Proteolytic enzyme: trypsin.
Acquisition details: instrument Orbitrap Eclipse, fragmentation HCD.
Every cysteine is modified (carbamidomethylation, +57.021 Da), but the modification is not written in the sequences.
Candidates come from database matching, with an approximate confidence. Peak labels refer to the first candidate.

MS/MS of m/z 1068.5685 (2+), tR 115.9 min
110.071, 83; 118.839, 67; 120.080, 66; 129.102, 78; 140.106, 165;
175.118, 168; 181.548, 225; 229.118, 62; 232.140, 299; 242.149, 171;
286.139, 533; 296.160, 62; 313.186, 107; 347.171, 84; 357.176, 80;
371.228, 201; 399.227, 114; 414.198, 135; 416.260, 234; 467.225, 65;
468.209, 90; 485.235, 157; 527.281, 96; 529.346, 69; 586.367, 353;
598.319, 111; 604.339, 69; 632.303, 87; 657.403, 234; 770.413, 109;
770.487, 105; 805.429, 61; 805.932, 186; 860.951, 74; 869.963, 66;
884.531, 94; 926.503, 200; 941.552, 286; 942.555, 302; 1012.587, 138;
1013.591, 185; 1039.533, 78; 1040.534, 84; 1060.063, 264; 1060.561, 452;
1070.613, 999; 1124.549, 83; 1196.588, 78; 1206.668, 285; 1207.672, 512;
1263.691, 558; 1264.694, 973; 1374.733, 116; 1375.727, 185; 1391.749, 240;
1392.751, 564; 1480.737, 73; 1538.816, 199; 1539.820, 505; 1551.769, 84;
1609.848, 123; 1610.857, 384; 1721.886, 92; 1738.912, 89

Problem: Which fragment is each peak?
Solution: 175.118 y1 +R | 232.140 y2 +G | 416.260 y3 +K[+56.0262] | 529.346 y4 +L | 586.367 y5 +G | 657.403 y6 +A | 770.487 y7 +L | 884.531 y8 +N | 941.552 y9 +G | 1012.587 y10 +A | 1206.668 y12 +HG | 1263.691 y13 +G | 1391.749 y14 +Q | 1538.816 y15 +F | 1609.848 y16 +A | 805.429 y16(2+) | 286.139 b3 +IGD | 399.227 b4 +L | 527.281 b5 +Q | 598.319 b6 +A | 1124.549 b11 | 1374.733 y14-NH3 | 371.228 a4 | 1060.063 precursor-NH3(2+) | 242.149 LAG internal | 313.186 LQA internal | 347.171 QAF internal | 357.176 DLQ internal | 414.198 GDLQ internal | 110.071 imm(H) | 120.080 imm(F) | 942.555 y9 M+1 | 1060.561 precursor-NH3(2+) M+1 | 1375.727 y14-NH3 M+1

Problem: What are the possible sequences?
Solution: IGDLQAFQGHGAGNLAGLK[+56.0262]GR
Assignment confidence: 0.90

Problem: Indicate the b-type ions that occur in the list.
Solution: b3, b4, b5, b6 and b11.